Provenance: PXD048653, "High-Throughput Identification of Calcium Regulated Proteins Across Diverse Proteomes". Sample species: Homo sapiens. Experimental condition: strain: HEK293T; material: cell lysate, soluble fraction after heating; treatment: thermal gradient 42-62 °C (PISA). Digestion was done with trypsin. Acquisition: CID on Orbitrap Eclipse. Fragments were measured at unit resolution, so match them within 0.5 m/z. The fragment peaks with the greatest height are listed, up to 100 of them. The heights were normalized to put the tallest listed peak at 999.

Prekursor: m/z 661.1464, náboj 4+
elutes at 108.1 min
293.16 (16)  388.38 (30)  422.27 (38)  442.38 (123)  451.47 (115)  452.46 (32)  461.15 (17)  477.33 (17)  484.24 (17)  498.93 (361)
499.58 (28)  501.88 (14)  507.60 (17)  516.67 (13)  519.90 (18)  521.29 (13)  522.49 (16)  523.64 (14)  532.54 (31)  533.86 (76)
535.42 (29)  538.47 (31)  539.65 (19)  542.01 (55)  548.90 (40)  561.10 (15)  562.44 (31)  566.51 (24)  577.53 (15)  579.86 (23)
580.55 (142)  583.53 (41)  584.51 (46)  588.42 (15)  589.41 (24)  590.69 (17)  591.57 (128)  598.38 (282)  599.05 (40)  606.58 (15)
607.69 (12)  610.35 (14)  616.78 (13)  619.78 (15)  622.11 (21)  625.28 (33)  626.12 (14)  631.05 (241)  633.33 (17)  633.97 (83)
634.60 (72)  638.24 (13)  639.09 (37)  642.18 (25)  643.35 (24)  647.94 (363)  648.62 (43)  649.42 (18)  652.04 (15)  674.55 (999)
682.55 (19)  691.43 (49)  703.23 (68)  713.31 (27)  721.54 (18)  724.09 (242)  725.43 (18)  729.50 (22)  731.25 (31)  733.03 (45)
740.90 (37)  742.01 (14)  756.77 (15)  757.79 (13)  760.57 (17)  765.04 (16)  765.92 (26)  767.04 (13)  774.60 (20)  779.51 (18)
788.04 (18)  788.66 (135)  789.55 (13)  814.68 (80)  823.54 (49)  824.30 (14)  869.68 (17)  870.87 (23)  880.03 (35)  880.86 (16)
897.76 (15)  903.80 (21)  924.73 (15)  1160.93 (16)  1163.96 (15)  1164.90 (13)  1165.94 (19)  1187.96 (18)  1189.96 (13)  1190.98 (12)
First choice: YEEIVK(tmtpro)EVSTYIK(tmtpro)K(tmtpro) (secure)
Modified residues: a TMTpro tag on K6, a TMTpro tag on K13 and a TMTpro tag on K14
Theoretical neutral mass: 2640.5560 Da
Precursor neutral mass: 2640.556 Da
Stretches of unproven order: Y1-E3
Fragment matches: 451.47 -> y1; 442.38 -> y2++; 498.93 -> y3++; 580.55 -> y4++; 631.05 -> y5++; 674.55 -> y6++; 724.09 -> y7++; 788.66 -> y8++; 422.27 -> b3; 535.42 -> b4; 634.60 -> b5; 598.38 -> b7++; 647.94 -> b8++; 691.43 -> b9++; 823.54 -> b11++; 880.03 -> b12++; 452.46 -> y1 isotope